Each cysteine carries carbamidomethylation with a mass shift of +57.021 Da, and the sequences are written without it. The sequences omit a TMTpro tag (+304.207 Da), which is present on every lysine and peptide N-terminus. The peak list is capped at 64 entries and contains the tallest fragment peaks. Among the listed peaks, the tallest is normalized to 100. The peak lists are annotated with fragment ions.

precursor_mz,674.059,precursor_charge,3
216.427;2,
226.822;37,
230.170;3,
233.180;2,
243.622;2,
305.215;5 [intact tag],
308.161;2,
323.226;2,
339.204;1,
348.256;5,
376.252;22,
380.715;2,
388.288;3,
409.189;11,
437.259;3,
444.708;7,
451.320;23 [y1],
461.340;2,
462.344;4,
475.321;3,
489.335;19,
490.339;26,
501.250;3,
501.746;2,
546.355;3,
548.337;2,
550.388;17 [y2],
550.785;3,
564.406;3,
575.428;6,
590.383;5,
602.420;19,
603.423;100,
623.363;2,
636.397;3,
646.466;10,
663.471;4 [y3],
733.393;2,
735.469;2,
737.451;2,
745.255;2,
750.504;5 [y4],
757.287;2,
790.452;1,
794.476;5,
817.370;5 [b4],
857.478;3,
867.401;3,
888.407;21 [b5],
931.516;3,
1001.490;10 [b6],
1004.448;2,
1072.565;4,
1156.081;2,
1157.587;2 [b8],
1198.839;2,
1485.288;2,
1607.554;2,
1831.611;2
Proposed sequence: YM(ox)SDALVGLSLVK
Confidence: 99%
Lower-ranked matches: none
Formula: C79[13C]14H156N16[15N]4O26S; Monoisotopic mass: 2019.1571 Da; Intensity explained: 21%; Species: Bdellovibrio bacteriovorus
Apparently also in the isolation window: VSVFGYDLEKDVVNAK (4+), giving 590.38 is b3, 636.40 is y3, 735.47 is y4, 737.45 is b4, 794.48 is b5, 1072.57 is b7

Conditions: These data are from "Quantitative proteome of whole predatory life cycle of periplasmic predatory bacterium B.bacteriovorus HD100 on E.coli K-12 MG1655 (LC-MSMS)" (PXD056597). Species sampled: Bdellovibrio bacteriovorus HD100. Sample conditions: strain: HD100 and K-12 MG1655; material: cell pellet; genotype: wild type; medium: Ca/HEPES buffer. Digested with trypsin. These spectra were measured on Orbitrap Fusion Lumos.